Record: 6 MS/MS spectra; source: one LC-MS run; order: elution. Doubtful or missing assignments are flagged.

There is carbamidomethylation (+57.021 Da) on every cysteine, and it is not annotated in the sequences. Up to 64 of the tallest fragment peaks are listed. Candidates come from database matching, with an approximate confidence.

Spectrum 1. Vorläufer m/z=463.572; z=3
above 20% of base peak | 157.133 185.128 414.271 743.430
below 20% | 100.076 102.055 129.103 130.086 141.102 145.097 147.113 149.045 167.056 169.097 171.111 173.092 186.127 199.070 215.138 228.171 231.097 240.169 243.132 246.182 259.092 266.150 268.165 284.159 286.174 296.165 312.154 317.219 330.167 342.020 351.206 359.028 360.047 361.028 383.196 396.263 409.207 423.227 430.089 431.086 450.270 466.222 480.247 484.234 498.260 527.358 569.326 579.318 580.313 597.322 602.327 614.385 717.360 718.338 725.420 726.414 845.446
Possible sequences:
1. ATEEIKDLENAR, probability 90%
Marked peaks:
- immonium E, 102.055
- a2, 145.097
- b2, 173.092
- y7^2, 423.227
- y5, 602.327
- y6, 717.360
- y7, 845.446
Probably mixed in: AIESIPAVK (2+), giving y1 147.113, b2 185.128, y2 246.182, y3 317.219, y4 414.271, y5 527.358, y6 614.385, y7 743.430

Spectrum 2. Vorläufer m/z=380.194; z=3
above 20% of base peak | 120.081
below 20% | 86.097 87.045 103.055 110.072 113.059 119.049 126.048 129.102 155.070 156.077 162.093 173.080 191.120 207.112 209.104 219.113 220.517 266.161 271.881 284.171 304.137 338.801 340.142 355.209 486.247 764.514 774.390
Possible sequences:
1. FAFSSIMAHK, probability 90%
Marked peaks:
- immonium L/I, 86.097
- immonium H, 110.072
- immonium F, 120.081
- y1-H2O, 129.102
- a2, 191.120
- internal AH, 209.104
- b2, 219.113
- y2-H2O, 266.161
- y2, 284.171
- internal MAH, 340.142
- y3, 355.209
- y4, 486.247

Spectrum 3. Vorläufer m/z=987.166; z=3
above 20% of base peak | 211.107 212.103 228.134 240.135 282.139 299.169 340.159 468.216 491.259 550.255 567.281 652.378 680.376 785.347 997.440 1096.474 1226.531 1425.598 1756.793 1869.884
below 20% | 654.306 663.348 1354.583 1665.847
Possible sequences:
1. NLAPNQQVLILSDKAEEVPDMYGWTK, probability 30%
2. NLAPNQQVLLLSDKAEEVPDMYGWTK, probability 30%
I/L variants: identical fragment masses.
Marked peaks for the leading candidate:
- b2-NH3, 211.107
- internal PN, 212.103
- b2, 228.134
- b3-NH3, 282.139
- b3, 299.169
- internal PNQ, 340.159
- internal PNQQ, 468.216
- y4, 491.259
- y8, 997.440
- y11, 1354.583

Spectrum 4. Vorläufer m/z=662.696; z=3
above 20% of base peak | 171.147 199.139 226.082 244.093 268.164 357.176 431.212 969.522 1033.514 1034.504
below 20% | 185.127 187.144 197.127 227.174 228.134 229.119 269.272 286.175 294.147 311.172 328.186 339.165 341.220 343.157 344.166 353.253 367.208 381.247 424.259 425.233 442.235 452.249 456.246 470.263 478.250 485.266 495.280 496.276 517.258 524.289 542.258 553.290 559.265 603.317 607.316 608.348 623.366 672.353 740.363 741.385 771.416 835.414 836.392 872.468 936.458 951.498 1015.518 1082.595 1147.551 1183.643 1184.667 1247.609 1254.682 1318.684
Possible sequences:
1. VVENLLATLPTYLQHM[+15.9949]K, probability 99%
Marked peaks:
- a2, 171.147
- internal LAT-H2O, 268.164
- internal LAT, 286.175
- y2, 294.147
- b3, 328.186
- internal ENL-H2O, 339.165
- internal NLL, 341.220
- internal ENL, 357.176
- y3-CH4SO, 367.208
- y3, 431.212
- b4, 442.235
- internal VENL, 456.246
- internal ENLL, 470.263
- y8^2, 517.258
- y4, 559.265
- internal PTYLQ, 603.317
- y5-CH4SO, 608.348
- y5, 672.353
- y6-CH4SO, 771.416
- y6, 835.414
- y7-CH4SO, 872.468
- y7, 936.458
- y8-CH4SO, 969.522
- y8-H2O, 1015.518
- y8, 1033.514
- y9-CH4SO, 1082.595
- y10-CH4SO, 1183.643
- y11-CH4SO, 1254.682
- y11, 1318.684

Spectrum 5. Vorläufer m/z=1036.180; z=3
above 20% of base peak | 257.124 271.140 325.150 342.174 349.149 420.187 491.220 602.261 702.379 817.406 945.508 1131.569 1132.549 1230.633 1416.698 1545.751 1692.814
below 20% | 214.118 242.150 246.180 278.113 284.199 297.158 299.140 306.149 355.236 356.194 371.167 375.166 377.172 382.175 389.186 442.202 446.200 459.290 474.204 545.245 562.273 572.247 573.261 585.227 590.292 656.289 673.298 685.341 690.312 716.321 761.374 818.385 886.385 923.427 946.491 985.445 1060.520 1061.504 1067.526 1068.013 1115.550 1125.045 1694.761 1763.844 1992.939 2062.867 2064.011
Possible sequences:
1. AQAAYNAAVIAANNAFEWVADKDNENVVK, probability 99%
Marked peaks:
- internal NV, 214.118
- internal AAV, 242.150
- y2, 246.180
- internal NAA, 257.124
- b3, 271.140
- internal YN, 278.113
- b4-NH3, 325.150
- b4, 342.174
- internal AYN, 349.149
- internal NAAV, 356.194
- internal AANN, 371.167
- internal AAYN, 420.187
- y4, 459.290
- b6-NH3, 602.261
- b7-NH3, 673.298
- y6-NH3, 685.341
- b7, 690.312
- y6, 702.379
- y7, 817.406
- y8, 945.508
- y9, 1060.520
- y19^2, 1067.526
- y20-NH3^2, 1115.550
- y10, 1131.569
- y11, 1230.633
- y12, 1416.698
- y13, 1545.751
- y14, 1692.814
- y15, 1763.844

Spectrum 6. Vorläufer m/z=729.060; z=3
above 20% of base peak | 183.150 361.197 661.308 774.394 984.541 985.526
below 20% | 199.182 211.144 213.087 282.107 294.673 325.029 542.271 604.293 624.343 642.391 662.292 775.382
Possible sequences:
1. LIGSSIALPDSFPILGAGDWR, probability 90%
Marked peaks:
- a2, 199.182
- y2, 361.197
- y5, 604.293
- b7, 642.391
- y6, 661.308
- y7, 774.394
- y9, 984.541

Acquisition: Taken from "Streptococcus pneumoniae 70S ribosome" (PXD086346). The sample under study is from Streptococcus pneumoniae TIGR4. Sample conditions: strain: TIGR4; material: purified 70S ribosome; genotype: wild type; extract: in-gel trypsin digest, three gel slices. The peptides result from digestion with trypsin. Data acquired on Q Exactive HF.